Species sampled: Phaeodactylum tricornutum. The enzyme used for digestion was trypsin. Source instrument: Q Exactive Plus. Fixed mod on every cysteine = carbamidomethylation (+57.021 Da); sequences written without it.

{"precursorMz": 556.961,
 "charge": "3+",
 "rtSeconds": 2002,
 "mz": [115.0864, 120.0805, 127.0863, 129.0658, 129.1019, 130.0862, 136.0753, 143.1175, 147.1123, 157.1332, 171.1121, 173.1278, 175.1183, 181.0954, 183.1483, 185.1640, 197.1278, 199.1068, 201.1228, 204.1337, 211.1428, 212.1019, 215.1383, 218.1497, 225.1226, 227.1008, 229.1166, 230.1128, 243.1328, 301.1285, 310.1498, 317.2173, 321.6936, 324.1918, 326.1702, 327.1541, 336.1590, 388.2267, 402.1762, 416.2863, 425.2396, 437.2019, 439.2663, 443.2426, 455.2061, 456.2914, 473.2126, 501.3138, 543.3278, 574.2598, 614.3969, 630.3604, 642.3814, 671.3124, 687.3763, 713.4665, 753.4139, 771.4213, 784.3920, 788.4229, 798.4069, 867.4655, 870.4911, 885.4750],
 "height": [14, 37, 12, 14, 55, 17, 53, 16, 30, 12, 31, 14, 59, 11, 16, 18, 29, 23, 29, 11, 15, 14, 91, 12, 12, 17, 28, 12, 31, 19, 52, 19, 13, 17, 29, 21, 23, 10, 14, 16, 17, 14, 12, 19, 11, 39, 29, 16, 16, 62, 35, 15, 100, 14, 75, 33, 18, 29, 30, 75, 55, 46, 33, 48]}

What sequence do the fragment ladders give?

In neutral form, the 3+ precursor at m/z 556.961 has a mass of 1667.861 Da.

Reading from the C-terminal end, the y series starts at water plus a proton (19.018):
y1 175.1183: +156.1005 = R
y(n) 456.2914: +281.1731 = a stretch that the mass alone does not identify
y(n) 543.3278: +87.0364 = S
y(n) 630.3604: +87.0326 = S
y(n) 687.3763: +57.0159 = G
y(n) 788.4229: +101.0466 = T
y(n) 885.4750: +97.0521 = P
Mass difference, last y ion to MH+: 783.39 = a stretch that the mass alone does not identify

The b series is read from the N-terminus and starts from a proton (1.007):
b(n) 310.1498: +309.1425 = a stretch that the mass alone does not identify
b(n) 473.2126: +163.0628 = Y
b(n) 574.2598: +101.0472 = T
b(n) 671.3124: +97.0526 = P
b(n) 784.3920: +113.0796 = L/I

Combined: <309.1425>YTPLPTGSS<281.1731>R. These steps give only the mass of each gap. Any L could be I.

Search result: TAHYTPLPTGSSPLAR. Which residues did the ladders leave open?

309.1425 = TAH (calculated 309.144)
281.1731 = PLA (calculated 281.174)
Calculated mass 1667.863 Da; observed 1667.861 Da.

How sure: 0.99
Fragment assignments: {"175.1183": "y1", "456.2914": "y4", "543.3278": "y5", "630.3604": "y6", "687.3763": "y7", "788.4229": "y8", "885.4750": "y9", "443.2426": "y9^2", "310.1498": "b3", "473.2126": "b4", "574.2598": "b5", "671.3124": "b6", "336.1590": "b6^2", "784.3920": "b7", "439.2663": "y4-NH3", "867.4655": "y9-H2O", "455.2061": "b4-H2O", "327.1541": "b6-H2O^2", "402.1762": "int HYT", "136.0753": "immonium Y"}
Likely also present: GNTQVLINVR, 2+, precursor 557.32. Ions: y3 388.2267, y4 501.3138, y5 614.3969, y6 713.4665